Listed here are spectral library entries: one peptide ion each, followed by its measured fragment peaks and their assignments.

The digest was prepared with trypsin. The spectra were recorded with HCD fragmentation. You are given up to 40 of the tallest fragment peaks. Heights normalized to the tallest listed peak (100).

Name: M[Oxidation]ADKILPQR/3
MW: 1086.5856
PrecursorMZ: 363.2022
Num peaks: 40
110.072 5
120.081 3
129.103 11
130.086 3
158.093 3 y1-NH3
175.119 24 y1
191.085 4 a2
200.619 15 y3^2
215.202 7
219.080 5 b2
226.119 9 PQ internal
242.150 10
244.129 3 DK internal
247.142 7
286.151 5 y2-NH3
298.692 24
303.178 13 y2
313.162 4
325.151 7
334.107 4 b3
341.870 3 precursor-CH4SO^3
353.146 4
374.215 3
382.220 4 y3-H2O
383.203 8 y3-NH3
398.204 5 b4-CH4SO
400.231 100 y3
410.241 4
438.236 6
462.202 5 b4
493.276 3
494.260 4
511.289 8 b5-CH4SO
513.314 13 y4
514.296 5
523.324 8
547.291 3 a5
557.276 3 b5-H2O
575.286 11 b5
626.400 5 y5
Match confidence: confident, 99%

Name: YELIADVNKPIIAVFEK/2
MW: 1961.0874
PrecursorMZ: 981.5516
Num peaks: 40
129.102 19 y1-H2O
130.086 7 y1-NH3
136.076 9 imm(Y)
147.113 19 y1
149.045 18
167.056 10
221.085 22
222.084 7
225.043 25
226.043 17
239.095 45
241.091 10
258.145 7 y2-H2O
265.118 21 a2
276.156 8 y2
293.113 100 b2
299.062 17
300.061 8
301.060 21
303.685 17
341.147 8
406.198 80 b3
423.225 38 y3
491.287 8
522.292 10 y4
593.329 9 y5
602.307 8
755.118 7
778.952 7 y14^2
835.496 18 y15^2
916.549 38 y8
1016.497 20
1044.652 9 y9
1129.576 7
1158.689 21 y10
1257.751 7 y11
1266.064 7
1325.703 41
1372.780 23 y12
1443.818 35 y13
Match confidence: confident, 99%

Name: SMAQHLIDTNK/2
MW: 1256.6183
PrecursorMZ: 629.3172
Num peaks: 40
110.072 66 imm(H)
129.103 100 y1-H2O
130.086 24 y1-NH3
136.076 34
143.082 79
147.113 41 y1
175.120 73
189.087 12
191.085 81 a2
219.080 64 b2
226.119 15
244.129 13 y2-NH3
247.108 29
249.098 11
251.150 23 HL internal
261.156 14 y2
265.118 34
274.187 40
290.117 23 b3
303.655 12
362.204 44 y3
420.732 13 y7^2
425.263 14
450.247 11 AQHL internal
477.232 30 y4
479.261 12 HLID internal
527.239 24 a5
555.234 27 b5
590.312 33 y5
668.317 52 b6
695.891 12
703.404 43 y6
756.878 14
781.402 24 b7
817.049 12
823.438 13 y7-NH3
840.459 45 y7
896.428 13 b8
939.959 14
1039.550 13 y9
Match confidence: confident, 99%

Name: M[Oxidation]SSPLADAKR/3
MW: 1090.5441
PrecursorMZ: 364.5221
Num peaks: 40
110.072 12
120.081 9
129.103 37
136.076 10
143.118 12
147.113 9
157.061 9
158.093 9 y1-NH3
171.077 8 b2-CH4SO
171.113 11
175.119 56 y1
183.150 34 PL-CO internal
185.092 8 SP internal
187.630 71 y3^2
207.080 7 a2
211.145 16 PL internal
213.673 42
228.632 9
235.075 15 b2
236.103 7
242.151 9
244.166 6
257.489 7 y7^3
272.172 7
280.662 11 y5^2
282.109 9
303.214 17 y2
337.203 17 y6^2
374.251 39 y3
385.730 49 y7^2
397.207 10 PLAD internal
416.226 19
445.728 8
456.257 16
471.304 7
489.278 42 y4
558.299 19
560.316 100 y5
673.399 48 y6
770.454 13 y7
Match confidence: confident, 99%

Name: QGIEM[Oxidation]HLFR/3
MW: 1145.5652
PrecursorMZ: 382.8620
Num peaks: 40
102.056 12 imm(E)
110.072 62 imm(H)
120.081 18 imm(F)
129.103 23
136.076 59
143.118 53
168.077 16 b2-H2O
169.061 12 b2-NH3
175.119 54 y1
193.098 50
199.181 11
214.588 23
221.104 11
221.129 15
254.151 15
270.146 11
286.669 43 y4^2
288.203 17
301.656 21
322.188 71 y2
328.188 23 y5-CH4SO^2
331.198 25
332.136 12
355.527 29
360.187 11 y5^2
374.694 14
392.709 18 y6-CH4SO^2
410.204 18 b4-H2O
415.703 33 y6-H2O^2
424.709 12 y6^2
425.262 26
435.272 100 y3
473.319 13
493.241 17
564.351 10
572.331 54 y4
588.349 10
655.367 17 y5-CH4SO
748.379 24
784.411 14 y6-CH4SO
Match confidence: confident, 99%